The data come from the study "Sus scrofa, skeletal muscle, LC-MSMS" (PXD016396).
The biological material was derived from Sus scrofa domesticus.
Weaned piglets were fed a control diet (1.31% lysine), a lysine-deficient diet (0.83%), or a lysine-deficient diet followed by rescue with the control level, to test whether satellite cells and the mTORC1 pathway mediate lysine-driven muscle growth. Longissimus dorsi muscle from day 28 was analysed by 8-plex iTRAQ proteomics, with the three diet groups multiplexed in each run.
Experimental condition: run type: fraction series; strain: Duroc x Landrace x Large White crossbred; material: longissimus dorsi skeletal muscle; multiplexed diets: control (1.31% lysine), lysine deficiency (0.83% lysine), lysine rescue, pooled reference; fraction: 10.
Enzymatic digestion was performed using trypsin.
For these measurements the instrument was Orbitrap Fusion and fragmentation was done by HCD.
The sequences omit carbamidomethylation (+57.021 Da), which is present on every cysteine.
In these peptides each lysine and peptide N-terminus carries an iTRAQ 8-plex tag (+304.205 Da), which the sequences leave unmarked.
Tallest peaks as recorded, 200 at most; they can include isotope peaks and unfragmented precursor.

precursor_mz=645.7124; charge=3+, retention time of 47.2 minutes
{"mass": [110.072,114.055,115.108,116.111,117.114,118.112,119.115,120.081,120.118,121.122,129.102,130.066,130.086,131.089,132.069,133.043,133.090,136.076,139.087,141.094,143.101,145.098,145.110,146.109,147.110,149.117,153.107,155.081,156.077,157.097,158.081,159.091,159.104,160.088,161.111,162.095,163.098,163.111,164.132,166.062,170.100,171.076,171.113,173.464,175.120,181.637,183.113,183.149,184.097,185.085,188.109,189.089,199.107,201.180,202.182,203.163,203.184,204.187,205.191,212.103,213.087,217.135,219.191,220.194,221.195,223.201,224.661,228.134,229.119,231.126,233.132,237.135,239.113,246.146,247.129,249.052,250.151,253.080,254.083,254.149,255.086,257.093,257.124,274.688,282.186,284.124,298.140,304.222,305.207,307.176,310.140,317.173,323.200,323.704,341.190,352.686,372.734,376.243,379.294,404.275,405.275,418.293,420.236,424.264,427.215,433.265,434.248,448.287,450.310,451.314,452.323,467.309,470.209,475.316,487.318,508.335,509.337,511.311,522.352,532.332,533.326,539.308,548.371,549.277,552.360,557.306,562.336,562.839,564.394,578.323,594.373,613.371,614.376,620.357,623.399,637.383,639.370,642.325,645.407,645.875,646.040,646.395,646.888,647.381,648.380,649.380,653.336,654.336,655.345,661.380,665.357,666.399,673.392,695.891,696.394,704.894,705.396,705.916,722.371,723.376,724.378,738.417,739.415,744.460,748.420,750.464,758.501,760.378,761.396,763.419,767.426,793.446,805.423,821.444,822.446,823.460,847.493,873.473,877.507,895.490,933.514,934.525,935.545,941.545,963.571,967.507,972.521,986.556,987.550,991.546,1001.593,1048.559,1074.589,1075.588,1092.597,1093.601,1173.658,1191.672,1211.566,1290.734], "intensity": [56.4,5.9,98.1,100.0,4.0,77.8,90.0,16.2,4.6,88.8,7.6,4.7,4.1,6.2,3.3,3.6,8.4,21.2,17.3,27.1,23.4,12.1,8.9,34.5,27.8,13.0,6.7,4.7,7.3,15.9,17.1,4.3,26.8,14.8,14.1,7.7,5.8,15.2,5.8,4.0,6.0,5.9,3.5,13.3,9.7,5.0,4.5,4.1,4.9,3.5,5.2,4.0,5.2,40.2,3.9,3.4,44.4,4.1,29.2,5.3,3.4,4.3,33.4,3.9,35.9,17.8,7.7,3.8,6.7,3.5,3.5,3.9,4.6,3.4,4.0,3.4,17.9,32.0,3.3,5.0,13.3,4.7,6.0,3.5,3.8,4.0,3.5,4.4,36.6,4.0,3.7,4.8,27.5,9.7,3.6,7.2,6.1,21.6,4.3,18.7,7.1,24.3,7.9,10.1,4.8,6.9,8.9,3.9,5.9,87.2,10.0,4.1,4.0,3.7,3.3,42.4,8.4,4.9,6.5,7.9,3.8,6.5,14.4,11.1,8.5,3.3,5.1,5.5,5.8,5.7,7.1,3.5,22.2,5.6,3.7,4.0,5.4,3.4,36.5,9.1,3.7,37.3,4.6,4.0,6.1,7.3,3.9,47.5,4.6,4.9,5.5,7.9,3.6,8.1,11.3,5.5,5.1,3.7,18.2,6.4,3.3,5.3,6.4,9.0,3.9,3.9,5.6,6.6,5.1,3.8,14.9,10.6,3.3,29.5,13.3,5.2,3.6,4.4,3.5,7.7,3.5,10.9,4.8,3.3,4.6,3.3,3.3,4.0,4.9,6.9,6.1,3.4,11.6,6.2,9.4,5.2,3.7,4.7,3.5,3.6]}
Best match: LCSGVLGTVVHGK
Conf.: 99%
Modified residues: only the fixed ones; Molecular formula: C71[13C]14H147N23[15N]2O23S; Monoisotopic mass: 1934.1233 Da; Intensity explained: 39%; Residues whose order the peaks leave open: none
What each peak is:
y1 451.314
y2 508.335
y3^2 323.200
y4 744.460
y4^2 372.734
y7 1001.593
y10^3 424.264
b1 418.293
b2 578.323
b3 665.357
b4 722.371
b5 821.444
b6 934.525
b7 991.546
b8 1092.597
b10 1290.734
b8-H2O 1074.589
b9-H2O 1173.658
a5 793.446
imm H 110.072
imm C(cam) 133.043
cleaved tag 305.207
reporter ion 115.108
reporter ion 116.111
reporter ion 117.114
reporter ion 118.112
reporter ion 119.115
reporter ion 120.118
reporter ion 121.122
y3^2 M+1 323.704
y2 M+1 509.337
b4 M+1 723.376
b4 M+2 724.378
b5 M+1 822.446
b8-H2O M+1 1075.588
b8 M+1 1093.601